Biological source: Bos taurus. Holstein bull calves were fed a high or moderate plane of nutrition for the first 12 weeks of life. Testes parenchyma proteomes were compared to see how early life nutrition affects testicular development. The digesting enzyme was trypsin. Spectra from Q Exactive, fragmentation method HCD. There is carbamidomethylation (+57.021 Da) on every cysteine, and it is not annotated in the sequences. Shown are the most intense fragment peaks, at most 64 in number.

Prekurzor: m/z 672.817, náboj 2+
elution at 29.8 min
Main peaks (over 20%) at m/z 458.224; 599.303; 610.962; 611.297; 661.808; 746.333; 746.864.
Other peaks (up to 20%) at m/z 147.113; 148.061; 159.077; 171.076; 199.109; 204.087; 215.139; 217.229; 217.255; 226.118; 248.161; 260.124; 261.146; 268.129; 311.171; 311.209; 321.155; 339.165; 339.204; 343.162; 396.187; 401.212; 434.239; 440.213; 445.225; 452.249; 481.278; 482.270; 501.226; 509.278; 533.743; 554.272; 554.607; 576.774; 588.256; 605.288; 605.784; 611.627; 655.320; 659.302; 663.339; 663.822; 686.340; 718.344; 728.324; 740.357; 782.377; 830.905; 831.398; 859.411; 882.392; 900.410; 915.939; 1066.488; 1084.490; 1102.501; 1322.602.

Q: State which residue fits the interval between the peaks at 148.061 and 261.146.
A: The separation is 113.085, consistent with leucine or isoleucine (L/I) at residue mass 113.084.

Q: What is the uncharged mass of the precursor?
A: The m/z less the proton mass (1.00728), all multiplied by 2, is 1343.619 Da.

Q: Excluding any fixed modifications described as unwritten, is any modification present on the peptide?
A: No reportable modification.

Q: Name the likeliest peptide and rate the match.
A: KDEGASASPGPSLE
Conf.: secure

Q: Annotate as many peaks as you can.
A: 148.061 is y1+; 226.118 is b2-H2O+; 261.146 is y2+; 339.165 is int(SPGP); 343.162 is int(SASP); 445.225 is y4+; 452.249 is int(PGPSL); 501.226 is b5+; 533.743 is b12-H2O++; 588.256 is b6+; 599.303 is y6+; 659.302 is b7+; 663.822 is p-H2O++; 686.340 is y7+; 728.324 is b8-H2O+; 746.333 is b8+; 882.392 is b10-H2O+; 900.410 is b10+; 1066.488 is b12-H2O+; 1084.490 is b12+

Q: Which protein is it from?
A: GAGE domain-containing protein (LOC100848555, A0A3Q1MN52), residues 53 to 66.